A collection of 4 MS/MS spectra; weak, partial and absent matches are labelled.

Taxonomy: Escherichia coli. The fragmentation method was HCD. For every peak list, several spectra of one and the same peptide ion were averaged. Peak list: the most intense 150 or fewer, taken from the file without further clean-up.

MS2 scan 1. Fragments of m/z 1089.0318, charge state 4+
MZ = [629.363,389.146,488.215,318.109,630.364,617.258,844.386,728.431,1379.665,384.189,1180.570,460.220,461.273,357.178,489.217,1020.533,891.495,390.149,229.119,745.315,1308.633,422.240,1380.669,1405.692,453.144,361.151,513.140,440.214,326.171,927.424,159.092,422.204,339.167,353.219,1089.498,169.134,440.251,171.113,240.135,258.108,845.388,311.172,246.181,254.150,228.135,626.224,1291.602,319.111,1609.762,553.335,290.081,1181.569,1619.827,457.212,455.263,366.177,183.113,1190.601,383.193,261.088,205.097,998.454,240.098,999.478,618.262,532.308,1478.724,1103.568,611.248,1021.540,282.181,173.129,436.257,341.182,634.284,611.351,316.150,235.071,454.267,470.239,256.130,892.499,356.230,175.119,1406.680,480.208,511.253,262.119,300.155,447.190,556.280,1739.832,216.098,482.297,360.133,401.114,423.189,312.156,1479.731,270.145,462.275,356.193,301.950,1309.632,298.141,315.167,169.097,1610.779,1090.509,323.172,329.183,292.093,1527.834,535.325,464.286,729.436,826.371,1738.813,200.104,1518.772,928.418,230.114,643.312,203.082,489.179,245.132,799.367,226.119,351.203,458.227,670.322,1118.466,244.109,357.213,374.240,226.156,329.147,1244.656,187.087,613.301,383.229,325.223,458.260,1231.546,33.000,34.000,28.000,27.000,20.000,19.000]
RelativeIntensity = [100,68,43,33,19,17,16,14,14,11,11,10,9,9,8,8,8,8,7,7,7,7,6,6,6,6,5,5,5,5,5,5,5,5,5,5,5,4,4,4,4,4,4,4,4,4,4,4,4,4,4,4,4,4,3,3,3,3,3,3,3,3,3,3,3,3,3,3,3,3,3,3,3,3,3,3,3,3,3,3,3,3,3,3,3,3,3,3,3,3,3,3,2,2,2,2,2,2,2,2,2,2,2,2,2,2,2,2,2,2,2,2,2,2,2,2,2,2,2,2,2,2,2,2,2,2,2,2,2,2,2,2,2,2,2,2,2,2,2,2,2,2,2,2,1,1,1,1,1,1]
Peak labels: y(2) at 246.18, GPV internal at 254.15, PAS internal at 256.13, TVD-H2O internal at 298.14, QVT-H2O internal at 311.17, SQV internal at 315.17, TVD internal at 316.15, PVE internal at 326.17, QVT internal at 329.18, b(6)^2+ at 341.18, y(3)-H2O at 356.23, y(3)-NH3 at 357.21, AQC(cam) internal at 360.13, y(3) at 374.24, GPVE internal at 383.19, PASQ internal at 384.19, C(cam)EY internal at 453.14, PVEM internal at 457.21, y(4) at 461.27, y(4) iso1 at 462.28, AQC(cam)E internal at 489.18, y(5) at 532.31, PVEMV internal at 556.28, y(6)-H2O at 611.35, y(6) at 629.36, y(6) iso1 at 630.36, y(7) at 728.43, y(7) iso1 at 729.44, y(8) at 891.50, y(8) iso1 at 892.50, y(9) at 1020.53, y(9) iso1 at 1021.54, y(10) at 1180.57, y(10) iso1 at 1181.57, y(11)-NH3 at 1291.60, y(11) at 1308.63, y(11) iso1 at 1309.63, y(12) at 1379.67, y(12) iso1 at 1380.67, y(13) at 1478.72, y(13) iso1 at 1479.73, y(14) at 1609.76, y(14) iso1 at 1610.78, y(15) at 1738.81, y(15) iso1 at 1739.83
Proposed peptide: HTTLVEIEKYN(deam)GTVDQVTAFNGPVEMVAQC(cam)EYVPASQVK
Assignment confidence: 45%
Not ruled out: HTTLVEIEKYNGTVDQVTAFN(deam)GPVEMVAQC(cam)EYVPASQVK (confidence 45%)
Same sequence; the site is what is uncertain.

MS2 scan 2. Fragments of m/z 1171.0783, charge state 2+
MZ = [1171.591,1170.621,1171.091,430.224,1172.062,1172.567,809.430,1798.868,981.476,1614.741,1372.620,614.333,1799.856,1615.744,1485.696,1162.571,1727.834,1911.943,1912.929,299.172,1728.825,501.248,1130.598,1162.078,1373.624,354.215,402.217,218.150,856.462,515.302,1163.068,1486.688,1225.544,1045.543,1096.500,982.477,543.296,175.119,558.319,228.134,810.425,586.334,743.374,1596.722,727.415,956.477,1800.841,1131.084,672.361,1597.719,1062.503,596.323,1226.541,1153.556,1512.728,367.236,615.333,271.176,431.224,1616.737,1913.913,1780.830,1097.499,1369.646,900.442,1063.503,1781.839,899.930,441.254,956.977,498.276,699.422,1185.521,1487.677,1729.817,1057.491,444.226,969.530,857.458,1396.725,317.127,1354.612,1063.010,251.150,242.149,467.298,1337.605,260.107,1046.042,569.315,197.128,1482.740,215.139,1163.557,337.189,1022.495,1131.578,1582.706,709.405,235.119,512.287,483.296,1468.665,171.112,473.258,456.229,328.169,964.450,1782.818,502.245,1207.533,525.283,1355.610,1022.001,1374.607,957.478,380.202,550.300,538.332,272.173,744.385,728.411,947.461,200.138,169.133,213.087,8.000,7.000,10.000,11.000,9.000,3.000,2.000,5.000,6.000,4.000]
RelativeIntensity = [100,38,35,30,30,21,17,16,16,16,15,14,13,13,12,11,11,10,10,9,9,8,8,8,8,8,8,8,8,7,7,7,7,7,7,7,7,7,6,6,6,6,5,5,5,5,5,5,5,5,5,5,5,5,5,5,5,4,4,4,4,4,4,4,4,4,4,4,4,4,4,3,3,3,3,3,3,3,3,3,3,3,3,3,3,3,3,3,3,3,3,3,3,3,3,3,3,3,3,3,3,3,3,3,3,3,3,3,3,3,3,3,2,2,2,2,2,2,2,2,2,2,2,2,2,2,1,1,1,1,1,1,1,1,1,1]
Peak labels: b(2) at 171.11, a(3) at 200.14, PD internal at 213.09, y(2) at 218.15, b(3) at 228.13, LGA internal at 242.15, GAM internal at 260.11, a(4) at 271.18, b(4) at 299.17, HNK internal at 380.20, a(6) at 515.30, b(6)-H2O at 525.28, b(6) at 543.30, y(5) at 558.32, a(7) at 586.33, b(7)-H2O at 596.32, b(7) at 614.33, b(7) iso1 at 615.33, y(6) at 672.36, a(8) at 699.42, b(8)-H2O at 709.41, b(8) at 727.42, b(8) iso1 at 728.41, y(7) at 809.43, y(7) iso1 at 810.43, b(9) at 856.46, b(9) iso1 at 857.46, y(16)^2+ at 899.93, y(16)^2+ iso1 at 900.44, b(18)-H2O^2+ at 947.46, b(18)^2+ at 956.48, b(18)^2+ iso1 at 956.98, b(18)^2+ iso2 at 957.48, y(9)-NH3 at 964.45, b(10) at 969.53, y(9) at 981.48, y(9) iso1 at 982.48, y(18)^2+ at 1022.00, y(18)^2+ iso1 at 1022.50, y(19)^2+ at 1057.49, b(20)^2+ at 1062.50, b(20)^2+ iso1 at 1063.01, b(20)^2+ iso2 at 1063.50, y(10) at 1096.50, y(10) iso1 at 1097.50, prec-H2O^2+ at 1162.08, prec-H2O^2+ iso1 at 1162.57, prec-H2O^2+ iso2 at 1163.07, prec-H2O^2+ iso3 at 1163.56, prec^2+ at 1171.09, y(11)-H2O at 1207.53, y(11) at 1225.54, y(11) iso1 at 1226.54, y(12)-H2O at 1354.61, y(12)-H2O iso1 at 1355.61, y(12) at 1372.62, y(12) iso1 at 1373.62, y(12) iso2 at 1374.61, y(13)-NH3 at 1468.67, y(13) at 1485.70, y(13) iso1 at 1486.69, y(13) iso2 at 1487.68, y(14)-H2O at 1596.72, y(14)-H2O iso1 at 1597.72, y(14) at 1614.74, y(14) iso1 at 1615.74, y(14) iso2 at 1616.74, y(15) at 1727.83, y(15) iso1 at 1728.83, y(15) iso2 at 1729.82, y(16)-H2O at 1780.83, y(16)-H2O iso1 at 1781.84, y(16)-H2O iso2 at 1782.82, y(16) at 1798.87, y(16) iso1 at 1799.86, y(16) iso2 at 1800.84, b(18) at 1911.94, b(18) iso1 at 1912.93, b(18) iso2 at 1913.91
Proposed peptide: GLGAMIAIELFEDGDHNKPDAK
Assignment confidence: 99%
Not ruled out: none
Elemental formula: C102H161N27O34S | Backbone bonds with an ion: 16 of 21 | Species: Escherichia coli | Order taken from the database: G1-L2, M5-I6, G14-D15, P19-D20, A21-K22

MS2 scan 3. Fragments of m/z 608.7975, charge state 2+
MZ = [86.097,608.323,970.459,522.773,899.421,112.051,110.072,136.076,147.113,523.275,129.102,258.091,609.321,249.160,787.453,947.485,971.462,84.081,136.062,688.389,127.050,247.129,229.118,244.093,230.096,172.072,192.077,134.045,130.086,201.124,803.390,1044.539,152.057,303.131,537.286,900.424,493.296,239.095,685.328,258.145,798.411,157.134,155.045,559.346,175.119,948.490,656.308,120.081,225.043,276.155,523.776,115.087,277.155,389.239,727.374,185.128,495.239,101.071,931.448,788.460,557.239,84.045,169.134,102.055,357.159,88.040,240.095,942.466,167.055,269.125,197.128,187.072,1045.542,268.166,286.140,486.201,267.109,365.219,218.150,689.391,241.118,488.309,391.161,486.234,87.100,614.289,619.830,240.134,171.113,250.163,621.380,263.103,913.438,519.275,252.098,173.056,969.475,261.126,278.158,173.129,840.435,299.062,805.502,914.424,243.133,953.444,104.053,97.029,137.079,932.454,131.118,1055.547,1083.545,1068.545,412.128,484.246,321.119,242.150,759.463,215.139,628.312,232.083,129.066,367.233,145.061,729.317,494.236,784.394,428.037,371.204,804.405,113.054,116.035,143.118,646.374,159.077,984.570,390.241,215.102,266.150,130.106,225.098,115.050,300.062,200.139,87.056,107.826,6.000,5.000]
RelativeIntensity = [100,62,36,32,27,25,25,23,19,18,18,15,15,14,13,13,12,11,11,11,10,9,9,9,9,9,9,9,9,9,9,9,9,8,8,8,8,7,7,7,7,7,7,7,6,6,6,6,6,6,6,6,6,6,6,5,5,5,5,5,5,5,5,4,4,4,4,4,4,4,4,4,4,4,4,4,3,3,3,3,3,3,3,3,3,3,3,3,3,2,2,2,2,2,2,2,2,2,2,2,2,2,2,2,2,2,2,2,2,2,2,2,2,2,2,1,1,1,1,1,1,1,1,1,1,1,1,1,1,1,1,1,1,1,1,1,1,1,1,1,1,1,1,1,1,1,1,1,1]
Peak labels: Imm-E-H2O at 84.05, Imm-K-NH3 at 84.08, Imm-L/I at 86.10, Imm-L/I iso1 at 87.10, Imm-E at 102.06, y(1)-H2O at 129.10, y(1)-NH3 at 130.09, y(1)-H2O iso1 at 130.11, a(2) at 145.06, y(1) at 147.11, b(2)-H2O at 155.05, b(2) at 173.06, b(3)-H2O at 252.10, y(2)-H2O at 258.15, y(2) at 276.16, PC(cam)V internal at 357.16, y(3) at 389.24, y(3) iso1 at 390.24, b(4)-H2O at 412.13, PC(cam)VE internal at 486.20, y(4) at 488.31, y(9)^2+ at 522.77, y(9)^2+ iso1 at 523.28, y(9)^2+ iso2 at 523.78, PC(cam)VEA internal at 557.24, y(5) at 559.35, PC(cam)VEAV internal at 656.31, y(6) at 688.39, y(6) iso1 at 689.39, y(7) at 787.45, y(7) iso1 at 788.46, y(8) at 947.49, y(8) iso1 at 948.49, y(9) at 1044.54, y(9) iso1 at 1045.54
Proposed peptide: GN(deam)PC(cam)VEAVLEK
Assignment confidence: 99%
Not ruled out: none
Elemental formula: C51H85N13O19S | Backbone bonds with an ion: 9 of 10 | Species: Escherichia coli | Order taken from the database: G1-N2

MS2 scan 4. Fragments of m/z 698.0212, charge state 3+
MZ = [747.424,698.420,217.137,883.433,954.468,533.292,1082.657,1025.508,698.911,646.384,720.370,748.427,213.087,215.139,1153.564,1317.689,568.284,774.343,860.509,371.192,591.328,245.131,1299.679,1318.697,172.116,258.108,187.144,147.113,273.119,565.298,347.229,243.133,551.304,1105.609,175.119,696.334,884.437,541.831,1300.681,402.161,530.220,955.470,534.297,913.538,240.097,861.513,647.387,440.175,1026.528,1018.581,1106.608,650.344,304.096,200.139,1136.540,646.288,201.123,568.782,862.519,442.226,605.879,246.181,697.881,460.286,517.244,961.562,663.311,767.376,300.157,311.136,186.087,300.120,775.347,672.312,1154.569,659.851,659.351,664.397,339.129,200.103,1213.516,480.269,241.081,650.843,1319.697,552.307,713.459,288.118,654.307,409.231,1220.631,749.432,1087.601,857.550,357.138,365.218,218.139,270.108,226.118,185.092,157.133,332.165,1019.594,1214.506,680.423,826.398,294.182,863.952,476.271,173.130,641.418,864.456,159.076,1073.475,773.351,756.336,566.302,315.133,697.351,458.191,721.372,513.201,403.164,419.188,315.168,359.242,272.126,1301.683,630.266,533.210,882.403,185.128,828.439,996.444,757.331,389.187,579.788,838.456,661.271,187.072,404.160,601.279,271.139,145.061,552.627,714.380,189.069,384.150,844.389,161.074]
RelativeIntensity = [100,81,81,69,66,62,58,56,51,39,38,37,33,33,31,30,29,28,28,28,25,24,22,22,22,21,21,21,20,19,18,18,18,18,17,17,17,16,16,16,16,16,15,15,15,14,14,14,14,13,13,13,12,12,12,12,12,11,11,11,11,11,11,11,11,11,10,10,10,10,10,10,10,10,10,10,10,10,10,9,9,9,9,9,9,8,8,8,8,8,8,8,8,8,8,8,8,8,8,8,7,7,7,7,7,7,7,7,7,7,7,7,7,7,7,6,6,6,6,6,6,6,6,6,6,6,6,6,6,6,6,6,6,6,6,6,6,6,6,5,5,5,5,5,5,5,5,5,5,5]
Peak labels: a(2) at 161.07, y(1) at 175.12, b(2) at 189.07, b(3) at 304.10, y(3) at 409.23, y(4) at 480.27, y(5) at 551.30, y(5) iso1 at 552.31, b(7) at 646.29, y(12)^2+ at 659.85, y(6) at 664.40
Proposed peptide: GMDIGTAKPN(deam)AEELLAAPHR
Assignment confidence: 90%
Not ruled out: none
Elemental formula: C89H146N26O30S | Backbone bonds with an ion: 9 of 19 | Species: Escherichia coli | Order taken from the database: G1-M2, I4-A7, P9-L14, P18-H19